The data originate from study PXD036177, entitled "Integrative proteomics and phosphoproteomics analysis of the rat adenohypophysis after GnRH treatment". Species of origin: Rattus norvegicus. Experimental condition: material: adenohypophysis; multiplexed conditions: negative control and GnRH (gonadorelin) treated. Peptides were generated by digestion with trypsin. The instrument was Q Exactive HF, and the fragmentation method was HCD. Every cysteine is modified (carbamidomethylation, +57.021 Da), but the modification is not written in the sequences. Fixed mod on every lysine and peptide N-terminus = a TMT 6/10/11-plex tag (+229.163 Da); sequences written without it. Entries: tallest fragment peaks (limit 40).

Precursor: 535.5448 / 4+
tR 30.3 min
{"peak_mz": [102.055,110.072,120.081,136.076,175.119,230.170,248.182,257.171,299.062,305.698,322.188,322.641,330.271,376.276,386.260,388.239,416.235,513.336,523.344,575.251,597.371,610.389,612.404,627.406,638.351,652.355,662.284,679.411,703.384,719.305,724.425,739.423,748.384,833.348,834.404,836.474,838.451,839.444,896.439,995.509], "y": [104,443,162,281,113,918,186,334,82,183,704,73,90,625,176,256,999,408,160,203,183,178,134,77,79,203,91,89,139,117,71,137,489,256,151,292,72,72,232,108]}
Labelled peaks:
ion	m/z
y1	376.276
y2	523.344
y4	739.423
y5	836.474
y6++	597.371
b3	575.251
b4	662.284
b5	719.305
b6	833.348
b8++	652.355
imm. E	102.055
imm. F	120.081
cleaved tag	230.170
Peptide: DDDSGNIKPSEFK (confident, 99%)
Mods: only the fixed ones; Formula: C85[13C]12H154N19[15N]3O31; Monoisotopic mass: 2138.1464 Da; Explained intensity: 36%; Cleavages seen: 9 of 12; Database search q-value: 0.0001; Source protein: CD2-associated protein (Cd2ap, F1LRS8); Position in protein: 524-536; Organism: Rattus norvegicus